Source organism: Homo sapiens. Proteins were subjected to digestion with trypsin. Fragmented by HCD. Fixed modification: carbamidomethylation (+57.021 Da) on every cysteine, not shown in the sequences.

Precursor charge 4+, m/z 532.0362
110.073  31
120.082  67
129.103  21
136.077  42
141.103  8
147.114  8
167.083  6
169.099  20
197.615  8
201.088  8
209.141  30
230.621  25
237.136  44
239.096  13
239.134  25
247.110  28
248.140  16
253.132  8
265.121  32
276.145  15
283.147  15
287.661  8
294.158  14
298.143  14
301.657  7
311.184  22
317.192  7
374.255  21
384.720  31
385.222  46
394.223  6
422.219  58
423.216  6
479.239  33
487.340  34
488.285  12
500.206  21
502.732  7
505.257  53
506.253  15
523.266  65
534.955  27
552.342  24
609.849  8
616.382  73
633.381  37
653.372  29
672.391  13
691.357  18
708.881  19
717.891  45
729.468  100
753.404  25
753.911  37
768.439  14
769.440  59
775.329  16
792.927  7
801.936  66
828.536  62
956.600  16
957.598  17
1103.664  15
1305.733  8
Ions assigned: y1 = 147.114, y3 = 374.255, y4 = 487.340, y5 = 616.382, y6 = 729.468, y7 = 828.536, y8 = 956.600, y9 = 1103.664, y9 2+ = 552.342, y10 2+ = 609.849, y11 = 1305.733, y11 2+ = 653.372, y12 2+ = 717.891, y13 2+ = 753.404, y14 2+ = 801.936, y14 3+ = 534.955, b2 = 237.136, b3 = 294.158, b4 = 422.219, b5 = 523.266, b7 = 691.357, y1-H2O = 129.103, y12-H2O 2+ = 708.881, y14-H2O 2+ = 792.927, b3-H2O = 276.145, b5-H2O = 505.257, b5-H2O 2+ = 253.132, b6-H2O 2+ = 301.657, b10-H2O 2+ = 502.732, a2 = 209.141, a4 = 394.223, internal PA-CO = 141.103, internal PA = 169.099, internal AE = 201.088, internal PAE = 298.143, internal PAESD = 500.206, immonium H = 110.073, immonium F = 120.082, y13 2+ isotope = 753.911, y8 isotope = 957.598
Interpretation: HVGQTPAESDFQVLEIARK [99%]
PTMs: none | Calculated mass: 2124.0964 Da | Error: +9.1 ppm | Bonds covered: 16 of 18 | Source protein: FERM, ARHGEF and pleckstrin domain-containing protein 2 (FARP2, O94887) | Measured neutral mass: 2124.116 Da